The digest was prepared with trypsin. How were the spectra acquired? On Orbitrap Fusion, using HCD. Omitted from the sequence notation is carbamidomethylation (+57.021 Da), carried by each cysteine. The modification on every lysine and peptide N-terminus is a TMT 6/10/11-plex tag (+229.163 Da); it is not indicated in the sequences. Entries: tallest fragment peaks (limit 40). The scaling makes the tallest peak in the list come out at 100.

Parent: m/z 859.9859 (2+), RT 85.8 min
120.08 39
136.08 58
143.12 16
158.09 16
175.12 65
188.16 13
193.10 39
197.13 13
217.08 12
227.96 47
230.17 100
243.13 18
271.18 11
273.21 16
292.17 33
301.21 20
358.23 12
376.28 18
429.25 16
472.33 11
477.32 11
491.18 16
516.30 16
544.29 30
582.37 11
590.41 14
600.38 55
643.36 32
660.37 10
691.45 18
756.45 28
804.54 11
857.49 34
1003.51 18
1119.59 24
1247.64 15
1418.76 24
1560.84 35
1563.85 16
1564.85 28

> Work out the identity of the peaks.
y1 = 175.12, y4 = 472.33, y5 = 600.38, y13 = 1418.76, b1 = 301.21, b2 = 358.23, b4 = 544.29, b5 = 643.36, b6 = 756.45, b7 = 857.49, b9 = 1119.59, b10 = 1247.64, y1-NH3 = 158.09, y2-NH3 = 271.18, a1 = 273.21, a4 = 516.30, imm. F = 120.08, whole tag = 230.17

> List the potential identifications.
AGGEVLTFDQLALR
How sure: confident, 99%

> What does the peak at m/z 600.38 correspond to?
You are looking at y5 at m/z 600.38, which corresponds to the last 5 residues (QLALR), charge 1+.

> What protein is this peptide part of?
Large ribosomal subunit protein eL18 (RpL18, Q9VS34), residues 116 to 129.

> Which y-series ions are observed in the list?
y1, y4, y5 and y13.